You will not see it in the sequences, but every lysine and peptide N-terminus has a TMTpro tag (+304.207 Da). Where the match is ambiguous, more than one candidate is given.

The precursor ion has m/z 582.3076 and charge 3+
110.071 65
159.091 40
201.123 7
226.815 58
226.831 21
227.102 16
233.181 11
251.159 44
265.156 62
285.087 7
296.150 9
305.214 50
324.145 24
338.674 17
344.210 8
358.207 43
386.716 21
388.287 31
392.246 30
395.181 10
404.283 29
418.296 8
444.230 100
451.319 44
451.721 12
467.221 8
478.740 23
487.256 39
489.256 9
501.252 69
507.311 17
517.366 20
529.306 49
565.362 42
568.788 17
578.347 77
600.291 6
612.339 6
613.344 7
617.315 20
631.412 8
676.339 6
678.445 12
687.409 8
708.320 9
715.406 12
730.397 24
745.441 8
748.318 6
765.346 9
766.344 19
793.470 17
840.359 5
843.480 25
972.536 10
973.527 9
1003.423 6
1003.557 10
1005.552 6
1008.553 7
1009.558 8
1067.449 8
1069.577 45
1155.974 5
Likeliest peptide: SHM[Oxidation]PEILQWQR
Posterior probability: 99%
Modified residues: oxidation on M3
Molecular formula: C71[13C]7H122N20[15N]2O21S
Theoretical neutral mass: 1743.9051 Da
Intensity explained: 32%
Bonds covered: 7 of 10
Precursor neutral mass: 1743.901 Da
Explained peaks: 489.256 -> y3 +WQR | 617.315 -> y4 +Q | 730.397 -> y5 +L | 843.480 -> y6 +I | 1069.577 -> y8 +PE | 392.246 -> b1 +S | 529.306 -> b2 +H | 265.156 -> b2 2+ | 676.339 -> b3 +M[Oxidation] | 338.674 -> b3 2+ | 451.721 -> b5 2+ +PE | 600.291 -> y4-NH3 | 612.339 -> b3-CH4SO | 110.071 -> immonium H | 159.091 -> immonium W | 305.214 -> whole tag

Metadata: The digesting enzyme was trypsin. MS instrument: Orbitrap Fusion Lumos.